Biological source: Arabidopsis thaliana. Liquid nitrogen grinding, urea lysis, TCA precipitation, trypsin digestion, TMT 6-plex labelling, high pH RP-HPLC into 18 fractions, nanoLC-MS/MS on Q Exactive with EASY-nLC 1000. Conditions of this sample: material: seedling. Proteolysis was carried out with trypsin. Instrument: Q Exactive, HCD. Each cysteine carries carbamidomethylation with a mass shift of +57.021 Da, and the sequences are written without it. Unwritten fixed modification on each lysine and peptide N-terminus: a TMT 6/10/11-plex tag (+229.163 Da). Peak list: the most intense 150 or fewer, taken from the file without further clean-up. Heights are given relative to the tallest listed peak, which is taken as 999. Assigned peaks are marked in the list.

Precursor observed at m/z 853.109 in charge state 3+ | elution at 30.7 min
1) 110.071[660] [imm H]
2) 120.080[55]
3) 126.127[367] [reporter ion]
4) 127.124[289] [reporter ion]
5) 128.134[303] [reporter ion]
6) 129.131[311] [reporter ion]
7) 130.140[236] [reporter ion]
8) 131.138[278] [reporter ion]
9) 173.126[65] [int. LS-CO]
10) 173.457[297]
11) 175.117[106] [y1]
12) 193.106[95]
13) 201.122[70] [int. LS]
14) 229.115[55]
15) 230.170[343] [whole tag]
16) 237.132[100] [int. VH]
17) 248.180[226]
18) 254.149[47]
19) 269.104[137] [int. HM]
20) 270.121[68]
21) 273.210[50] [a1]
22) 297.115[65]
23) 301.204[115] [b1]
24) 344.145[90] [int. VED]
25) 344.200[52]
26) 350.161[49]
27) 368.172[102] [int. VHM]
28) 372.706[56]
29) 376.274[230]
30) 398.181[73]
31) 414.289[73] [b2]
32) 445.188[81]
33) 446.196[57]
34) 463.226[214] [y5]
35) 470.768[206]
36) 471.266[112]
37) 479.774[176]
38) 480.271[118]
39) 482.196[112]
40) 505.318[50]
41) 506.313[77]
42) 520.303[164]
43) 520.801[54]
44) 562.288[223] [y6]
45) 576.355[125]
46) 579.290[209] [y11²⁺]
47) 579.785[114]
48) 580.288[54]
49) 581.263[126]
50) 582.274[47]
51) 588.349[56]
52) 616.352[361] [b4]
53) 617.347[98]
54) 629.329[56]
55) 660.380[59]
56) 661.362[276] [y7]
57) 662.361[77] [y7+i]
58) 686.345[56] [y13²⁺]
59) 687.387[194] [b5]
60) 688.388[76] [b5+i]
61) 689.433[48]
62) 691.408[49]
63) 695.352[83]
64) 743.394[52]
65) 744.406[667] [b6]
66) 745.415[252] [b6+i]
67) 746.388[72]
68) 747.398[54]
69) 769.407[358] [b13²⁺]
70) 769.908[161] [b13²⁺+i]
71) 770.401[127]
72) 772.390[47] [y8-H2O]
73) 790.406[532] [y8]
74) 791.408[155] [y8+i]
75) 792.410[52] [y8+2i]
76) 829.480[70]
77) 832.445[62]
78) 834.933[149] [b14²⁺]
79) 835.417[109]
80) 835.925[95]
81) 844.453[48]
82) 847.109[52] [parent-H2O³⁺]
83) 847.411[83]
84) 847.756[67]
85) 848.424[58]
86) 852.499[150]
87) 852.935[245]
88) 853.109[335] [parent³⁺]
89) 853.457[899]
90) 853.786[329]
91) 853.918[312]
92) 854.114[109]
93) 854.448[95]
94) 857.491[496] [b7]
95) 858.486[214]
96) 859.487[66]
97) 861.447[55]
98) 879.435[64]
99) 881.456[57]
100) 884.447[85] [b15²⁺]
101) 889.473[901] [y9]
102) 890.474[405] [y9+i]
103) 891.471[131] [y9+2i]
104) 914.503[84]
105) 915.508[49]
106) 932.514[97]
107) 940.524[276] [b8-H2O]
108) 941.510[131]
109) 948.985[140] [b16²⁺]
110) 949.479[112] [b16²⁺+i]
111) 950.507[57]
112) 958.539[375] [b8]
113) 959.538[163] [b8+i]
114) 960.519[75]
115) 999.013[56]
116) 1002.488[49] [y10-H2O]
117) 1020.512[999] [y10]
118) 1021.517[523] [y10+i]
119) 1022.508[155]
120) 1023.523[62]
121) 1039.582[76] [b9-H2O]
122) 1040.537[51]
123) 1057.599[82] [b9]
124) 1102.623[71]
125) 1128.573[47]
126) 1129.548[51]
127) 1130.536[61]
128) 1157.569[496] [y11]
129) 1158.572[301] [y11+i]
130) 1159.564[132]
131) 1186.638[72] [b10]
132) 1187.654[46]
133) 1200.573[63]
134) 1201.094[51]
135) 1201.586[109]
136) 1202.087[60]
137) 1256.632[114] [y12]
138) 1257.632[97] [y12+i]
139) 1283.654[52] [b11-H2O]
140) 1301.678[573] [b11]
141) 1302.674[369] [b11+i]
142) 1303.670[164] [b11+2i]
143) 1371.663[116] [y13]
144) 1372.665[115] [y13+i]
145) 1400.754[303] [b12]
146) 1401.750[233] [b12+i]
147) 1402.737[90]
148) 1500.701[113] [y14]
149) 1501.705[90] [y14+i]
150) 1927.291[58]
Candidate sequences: {"ALSDAGLTVEDVHMVEVVGSGSR": 0.99}
Calculated mass: 2556.3057 Da | Intensity explained: 65% | Bond coverage: 18 of 22 | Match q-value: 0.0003 | Order not shown by the fragments: S3-D4, G19-S22